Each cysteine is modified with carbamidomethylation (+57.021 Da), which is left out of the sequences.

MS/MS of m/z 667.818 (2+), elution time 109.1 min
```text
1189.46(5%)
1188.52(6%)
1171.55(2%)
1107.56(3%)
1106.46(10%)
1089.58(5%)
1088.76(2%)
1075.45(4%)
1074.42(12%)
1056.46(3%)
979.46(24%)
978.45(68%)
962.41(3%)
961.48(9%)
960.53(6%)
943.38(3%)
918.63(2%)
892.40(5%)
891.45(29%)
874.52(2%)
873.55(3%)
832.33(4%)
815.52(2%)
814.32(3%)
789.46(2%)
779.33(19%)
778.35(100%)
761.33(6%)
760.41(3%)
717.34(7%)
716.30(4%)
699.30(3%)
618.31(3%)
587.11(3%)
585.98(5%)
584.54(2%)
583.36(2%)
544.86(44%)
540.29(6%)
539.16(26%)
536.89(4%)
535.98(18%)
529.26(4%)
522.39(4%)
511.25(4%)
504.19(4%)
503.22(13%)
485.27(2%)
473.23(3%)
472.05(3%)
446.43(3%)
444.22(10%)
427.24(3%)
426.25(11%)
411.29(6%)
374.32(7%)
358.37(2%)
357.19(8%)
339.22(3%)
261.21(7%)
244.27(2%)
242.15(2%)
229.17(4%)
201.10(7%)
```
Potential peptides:
1. DLQSLCDELNK, 99%
Mods: only the fixed ones
Theoretical neutral mass: 1333.6184 Da
Explained intensity: 83%
Cleavages seen: 9 of 10
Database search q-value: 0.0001
From protein: Uncharacterized protein (B9G79_06360, A0A1Z3N6Z0)
Species: Bdellovibrio bacteriovorus
Measured neutral mass: 1333.621 Da
Residues the ladder does not order: D1-L2
Fragment annotation:
- 261.21: y2 +NK
- 374.32: y3 +L
- 503.22: y4 +E
- 618.31: y5 +D
- 778.35: y6 +C
- 891.45: y7 +L
- 978.45: y8 +S
- 1106.46: y9 +Q
- 229.17: b2 +DL
- 444.22: b4 +QS
- 717.34: b6 +LC
- 832.33: b7 +D
- 1074.42: b9 +EL
- 1188.52: b10 +N
- 485.27: y4-H2O
- 760.41: y6-H2O
- 761.33: y6-NH3
- 960.53: y8-H2O
- 1089.58: y9-NH3
- 544.86: y9-H2O^2+
- 339.22: b3-H2O
- 426.25: b4-H2O
- 539.16: b5-H2O
- 699.30: b6-H2O
- 814.32: b7-H2O
- 943.38: b8-H2O
- 1056.46: b9-H2O
- 1171.55: b10-NH3
- 201.10: a2
- 529.26: a5
- 961.48: b8 or y8-NH3
- 504.19: y4 iso1
- 779.33: y6 iso1
- 892.40: y7 iso1
- 979.46: y8 iso1
- 1075.45: b9 iso1
- 1107.56: y9 iso1
- 1189.46: b10 iso1

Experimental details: Recorded for this sample: organism: Bdellovibrio bacteriovorus; material: cells; extract: sucrose gradient top fraction (soluble cytosolic proteins); method: LTQ Orbitrap Velos, CID, 120 min stepped gradient. Proteolysis: trypsin. MS/MS fragmentation: CID. Fragment tolerance: 0.5 m/z.